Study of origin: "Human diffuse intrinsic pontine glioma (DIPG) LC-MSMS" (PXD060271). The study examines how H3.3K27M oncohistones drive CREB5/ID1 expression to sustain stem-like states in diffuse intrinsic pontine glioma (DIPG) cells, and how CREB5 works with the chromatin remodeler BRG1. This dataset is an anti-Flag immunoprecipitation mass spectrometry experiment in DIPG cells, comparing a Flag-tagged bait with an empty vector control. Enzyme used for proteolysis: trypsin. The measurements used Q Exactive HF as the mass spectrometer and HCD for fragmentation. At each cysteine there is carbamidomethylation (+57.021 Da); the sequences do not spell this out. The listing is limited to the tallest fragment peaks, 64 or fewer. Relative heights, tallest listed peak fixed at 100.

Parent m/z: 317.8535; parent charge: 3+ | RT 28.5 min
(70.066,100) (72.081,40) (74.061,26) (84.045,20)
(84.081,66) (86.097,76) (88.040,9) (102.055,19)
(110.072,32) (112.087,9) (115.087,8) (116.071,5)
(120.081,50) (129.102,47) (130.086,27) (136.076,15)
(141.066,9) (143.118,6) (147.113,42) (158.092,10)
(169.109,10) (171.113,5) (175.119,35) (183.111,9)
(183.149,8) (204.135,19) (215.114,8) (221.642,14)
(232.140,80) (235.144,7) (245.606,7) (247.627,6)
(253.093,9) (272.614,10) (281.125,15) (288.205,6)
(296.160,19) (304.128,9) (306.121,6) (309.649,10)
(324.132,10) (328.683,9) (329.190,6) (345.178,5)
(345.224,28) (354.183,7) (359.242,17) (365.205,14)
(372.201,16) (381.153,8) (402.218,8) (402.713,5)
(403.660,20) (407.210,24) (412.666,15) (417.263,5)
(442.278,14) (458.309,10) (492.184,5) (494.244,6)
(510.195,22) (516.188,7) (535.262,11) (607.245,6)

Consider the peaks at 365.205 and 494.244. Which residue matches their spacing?
That is a gap of 129.039, so it matches glutamate (E) (residue mass 129.043).

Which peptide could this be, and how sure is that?
RAHEVALR
Certainty: secure, 98%

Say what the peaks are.
86.097 L/I immonium | 72.081 V immonium | 175.119 y1 | 110.072 H immonium | 84.045 E-H2O immonium | 102.055 E immonium | 359.242 y3 | 365.205 b3 | 458.309 y4 | 158.092 y1-NH3 | 112.087 R-NH3 immonium | 247.627 b4++ | 288.205 y2 | 494.244 b4

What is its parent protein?
Uncharacterized protein C15orf61 (C15orf61, A6NNL5), residues 6 to 13.

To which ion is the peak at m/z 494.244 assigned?
m/z 494.244 is b4: the first 4 residues (RAHE), charge 1+.

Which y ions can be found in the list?
y1, y2, y3 and y4.

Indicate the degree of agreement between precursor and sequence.
Taking 317.8543 as the calculated m/z, the error equals -2.4 ppm.